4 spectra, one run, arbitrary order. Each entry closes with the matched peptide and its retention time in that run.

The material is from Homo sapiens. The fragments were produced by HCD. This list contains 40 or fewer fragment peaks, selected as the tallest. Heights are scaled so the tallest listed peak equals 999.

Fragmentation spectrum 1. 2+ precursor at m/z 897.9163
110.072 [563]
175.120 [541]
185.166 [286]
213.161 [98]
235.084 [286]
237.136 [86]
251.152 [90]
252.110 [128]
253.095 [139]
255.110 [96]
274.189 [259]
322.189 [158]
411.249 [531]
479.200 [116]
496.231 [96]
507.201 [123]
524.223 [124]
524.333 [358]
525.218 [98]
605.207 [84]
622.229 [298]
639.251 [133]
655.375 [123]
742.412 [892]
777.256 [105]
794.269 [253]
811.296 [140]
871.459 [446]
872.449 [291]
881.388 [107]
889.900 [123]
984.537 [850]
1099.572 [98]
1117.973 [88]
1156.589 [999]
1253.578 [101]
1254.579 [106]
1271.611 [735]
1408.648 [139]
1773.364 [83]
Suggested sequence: NGTNHDGDIESMLHVR [high]
Assigned peaks:
m/z 175.120: y1
m/z 274.189: y2
m/z 411.249: y3
m/z 524.333: y4
m/z 655.375: y5
m/z 742.412: y6
m/z 871.459: y7
m/z 984.537: y8
m/z 1099.572: y9
m/z 1156.589: y10
m/z 1271.611: y11
m/z 524.223: b5
m/z 639.251: b6
m/z 811.296: b8
m/z 1254.579: y11-NH3
m/z 255.110: b3-H2O
m/z 507.201: b5-NH3
m/z 622.229: b6-NH3
m/z 794.269: b8-NH3
m/z 496.231: a5
m/z 237.136: internal-HV
m/z 251.152: internal-LH
m/z 252.110: internal-NH
m/z 253.095: internal-HD
m/z 110.072: imm. H
Eluted at 38.1 min

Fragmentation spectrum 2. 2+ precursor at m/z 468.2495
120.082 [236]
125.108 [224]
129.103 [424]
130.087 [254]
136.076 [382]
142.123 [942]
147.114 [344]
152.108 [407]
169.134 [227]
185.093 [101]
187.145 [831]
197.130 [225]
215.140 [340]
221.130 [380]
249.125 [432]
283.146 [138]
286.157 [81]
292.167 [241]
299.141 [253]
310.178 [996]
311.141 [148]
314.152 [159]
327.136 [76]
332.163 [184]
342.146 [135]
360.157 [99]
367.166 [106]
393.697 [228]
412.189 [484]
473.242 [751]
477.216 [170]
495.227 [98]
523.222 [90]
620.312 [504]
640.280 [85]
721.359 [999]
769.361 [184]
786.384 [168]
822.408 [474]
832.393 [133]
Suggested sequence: LTTFYYK [high]
Assigned peaks:
m/z 147.114: y1
m/z 310.178: y2
m/z 473.242: y3
m/z 620.312: y4
m/z 721.359: y5
m/z 822.408: y6
m/z 215.140: b2
m/z 129.103: y1-H2O
m/z 130.087: y1-NH3
m/z 292.167: y2-H2O
m/z 197.130: b2-H2O
m/z 187.145: a2
m/z 221.130: internal-TF-CO
m/z 249.125: internal-TF
m/z 283.146: internal-FY-CO
m/z 299.141: internal-YY-CO
m/z 311.141: internal-FY
m/z 327.136: internal-YY
m/z 412.189: internal-TFY
m/z 120.082: imm. F
m/z 136.076: imm. Y
Eluted at 35.4 min

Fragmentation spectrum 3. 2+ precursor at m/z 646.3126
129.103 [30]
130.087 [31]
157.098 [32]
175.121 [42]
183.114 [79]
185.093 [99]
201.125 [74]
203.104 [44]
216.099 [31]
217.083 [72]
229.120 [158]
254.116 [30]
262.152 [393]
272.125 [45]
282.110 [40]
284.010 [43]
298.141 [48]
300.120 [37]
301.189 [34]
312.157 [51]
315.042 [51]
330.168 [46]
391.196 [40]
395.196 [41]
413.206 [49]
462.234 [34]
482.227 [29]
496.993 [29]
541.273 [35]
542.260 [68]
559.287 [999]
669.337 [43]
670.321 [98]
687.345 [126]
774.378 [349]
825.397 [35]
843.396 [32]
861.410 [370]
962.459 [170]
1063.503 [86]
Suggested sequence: LDTTSSQPAESR [high]
Assigned peaks:
m/z 175.121: y1
m/z 262.152: y2
m/z 391.196: y3
m/z 462.234: y4
m/z 559.287: y5
m/z 687.345: y6
m/z 774.378: y7
m/z 861.410: y8
m/z 962.459: y9
m/z 1063.503: y10
m/z 229.120: b2
m/z 330.168: b3
m/z 541.273: y5-H2O
m/z 542.260: y5-NH3
m/z 669.337: y6-H2O
m/z 670.321: y6-NH3
m/z 843.396: y8-H2O
m/z 312.157: b3-H2O
m/z 413.206: b4-H2O
m/z 201.125: a2
m/z 185.093: internal-TT-H2O
m/z 203.104: internal-TT
m/z 216.099: internal-SQ
m/z 217.083: internal-DT
m/z 298.141: internal-PAE
Eluted at 21.3 min

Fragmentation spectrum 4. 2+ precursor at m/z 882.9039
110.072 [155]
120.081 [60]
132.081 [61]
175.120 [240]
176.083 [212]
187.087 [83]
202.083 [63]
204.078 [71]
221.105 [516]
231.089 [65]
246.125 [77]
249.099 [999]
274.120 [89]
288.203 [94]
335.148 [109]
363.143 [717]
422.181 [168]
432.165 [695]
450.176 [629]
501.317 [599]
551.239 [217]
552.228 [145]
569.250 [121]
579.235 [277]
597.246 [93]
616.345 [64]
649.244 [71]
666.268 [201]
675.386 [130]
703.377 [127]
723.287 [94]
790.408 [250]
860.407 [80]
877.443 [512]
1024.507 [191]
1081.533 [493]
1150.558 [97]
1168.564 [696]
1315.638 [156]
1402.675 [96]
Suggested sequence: (pyro)-QHNSFSGFSSSDNVLR [high]
Assigned peaks:
m/z 175.120: y1
m/z 288.203: y2
m/z 501.317: y4
m/z 616.345: y5
m/z 703.377: y6
m/z 790.408: y7
m/z 877.443: y8
m/z 1024.507: y9
m/z 1081.533: y10
m/z 1168.564: y11
m/z 1315.638: y12
m/z 1402.675: y13
m/z 249.099: b2
m/z 363.143: b3
m/z 450.176: b4
m/z 597.246: b5
m/z 1150.558: y11-H2O
m/z 231.089: b2-H2O
m/z 432.165: b4-H2O
m/z 579.235: b5-H2O
m/z 666.268: b6-H2O
m/z 723.287: b7-H2O
m/z 221.105: a2
m/z 335.148: a3
m/z 422.181: a4
m/z 569.250: a5
m/z 202.083: internal-NS
m/z 110.072: imm. H
m/z 120.081: imm. F
Eluted at 41.4 min